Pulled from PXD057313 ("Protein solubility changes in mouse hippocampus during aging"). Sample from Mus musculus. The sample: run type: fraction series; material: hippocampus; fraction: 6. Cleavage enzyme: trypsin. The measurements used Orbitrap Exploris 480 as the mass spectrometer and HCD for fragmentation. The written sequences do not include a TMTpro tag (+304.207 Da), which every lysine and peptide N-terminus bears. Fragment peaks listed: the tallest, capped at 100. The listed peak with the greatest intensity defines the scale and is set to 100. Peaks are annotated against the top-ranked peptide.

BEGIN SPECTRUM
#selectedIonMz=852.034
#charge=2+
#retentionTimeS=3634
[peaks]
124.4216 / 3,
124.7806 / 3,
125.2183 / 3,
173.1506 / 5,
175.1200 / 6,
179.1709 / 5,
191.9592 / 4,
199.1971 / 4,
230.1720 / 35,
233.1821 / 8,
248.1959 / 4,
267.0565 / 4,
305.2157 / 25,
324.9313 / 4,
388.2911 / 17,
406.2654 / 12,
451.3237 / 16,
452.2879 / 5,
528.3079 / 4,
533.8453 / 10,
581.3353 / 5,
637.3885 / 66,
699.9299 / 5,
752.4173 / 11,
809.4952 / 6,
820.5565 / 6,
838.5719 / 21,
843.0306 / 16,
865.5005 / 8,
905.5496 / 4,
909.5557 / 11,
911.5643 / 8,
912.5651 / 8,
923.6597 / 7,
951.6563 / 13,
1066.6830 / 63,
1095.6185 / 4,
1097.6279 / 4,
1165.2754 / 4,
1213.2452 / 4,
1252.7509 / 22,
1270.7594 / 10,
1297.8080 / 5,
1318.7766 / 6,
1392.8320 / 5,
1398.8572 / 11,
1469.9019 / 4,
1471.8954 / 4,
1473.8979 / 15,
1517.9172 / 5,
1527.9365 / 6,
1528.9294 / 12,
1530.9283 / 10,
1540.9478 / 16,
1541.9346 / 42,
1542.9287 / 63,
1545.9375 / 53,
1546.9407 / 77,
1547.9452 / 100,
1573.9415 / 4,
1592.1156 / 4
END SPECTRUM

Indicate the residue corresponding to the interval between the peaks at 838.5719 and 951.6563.
The difference is 113.0844, which corresponds to leucine or isoleucine (L/I), residue mass 113.0841.

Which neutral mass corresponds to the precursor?
1702.053 Da, which is the difference m/z − 1.00728 multiplied by 2.

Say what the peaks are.
305.2157 [cleaved tag], 406.2654 [b1], 451.3237 [y1], 533.8453 [b4²⁺], 637.3885 [y3], 752.4173 [y4], 820.5565 [b2-H2O], 838.5719 [b2], 843.0306 [precursor-H2O²⁺], 865.5005 [y5], 923.6597 [a3], 951.6563 [b3], 1066.6830 [b4], 1252.7509 [b6], 1297.8080 [y6]

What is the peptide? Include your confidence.
TKLDGEK
Assignment confidence: firm, 98%
Runners-up: -

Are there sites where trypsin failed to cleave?
The peptide has 1, after K2.